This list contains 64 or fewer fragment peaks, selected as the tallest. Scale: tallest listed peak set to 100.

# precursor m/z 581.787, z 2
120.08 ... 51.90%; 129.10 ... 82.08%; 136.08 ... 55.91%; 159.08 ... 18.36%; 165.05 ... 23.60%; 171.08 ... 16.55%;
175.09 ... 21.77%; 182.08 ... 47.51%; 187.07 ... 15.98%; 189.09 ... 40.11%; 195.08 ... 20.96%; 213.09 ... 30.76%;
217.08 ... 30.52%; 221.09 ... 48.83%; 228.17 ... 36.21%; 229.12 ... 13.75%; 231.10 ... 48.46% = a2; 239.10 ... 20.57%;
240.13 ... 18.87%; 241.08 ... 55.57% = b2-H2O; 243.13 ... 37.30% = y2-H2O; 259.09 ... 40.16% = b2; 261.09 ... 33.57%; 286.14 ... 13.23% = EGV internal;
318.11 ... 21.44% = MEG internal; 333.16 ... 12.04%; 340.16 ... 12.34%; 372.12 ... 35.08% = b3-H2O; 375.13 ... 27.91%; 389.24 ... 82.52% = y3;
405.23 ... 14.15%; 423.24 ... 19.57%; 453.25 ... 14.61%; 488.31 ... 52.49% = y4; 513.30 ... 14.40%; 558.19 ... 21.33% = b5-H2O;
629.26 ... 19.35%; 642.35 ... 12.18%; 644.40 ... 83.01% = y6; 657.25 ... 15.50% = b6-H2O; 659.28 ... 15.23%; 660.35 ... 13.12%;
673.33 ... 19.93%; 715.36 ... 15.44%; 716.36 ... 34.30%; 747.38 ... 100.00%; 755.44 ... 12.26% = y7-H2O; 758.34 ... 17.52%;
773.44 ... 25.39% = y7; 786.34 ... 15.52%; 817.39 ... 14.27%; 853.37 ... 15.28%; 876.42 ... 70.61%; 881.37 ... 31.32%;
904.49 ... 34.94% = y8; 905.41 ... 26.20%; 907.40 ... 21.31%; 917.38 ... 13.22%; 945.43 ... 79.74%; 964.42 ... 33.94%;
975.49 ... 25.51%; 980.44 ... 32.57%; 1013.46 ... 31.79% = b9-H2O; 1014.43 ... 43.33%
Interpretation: EEMEGVVKEL (confident)
Modifications: none; Monoisotopic mass: 1161.5587 Da; Matched intensity: 30%; Bond coverage: 5 of 9; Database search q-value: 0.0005; Source protein: Serine/threonine-protein kinase TBK1 (TBK1, Q9UHD2); Neutral mass: 1161.559 Da

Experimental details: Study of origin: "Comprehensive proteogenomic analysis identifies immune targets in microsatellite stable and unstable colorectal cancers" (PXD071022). Sample organism: Homo sapiens. Sample details: material: primary tumor tissue (sigmoid colon); clinical group: colon adenocarcinoma; extract: HLA class I peptides (W6/32 immunoprecipitation). Keep in mind that nobody digested this sample with a protease before measuring it. Acquisition was done on Orbitrap Ascend.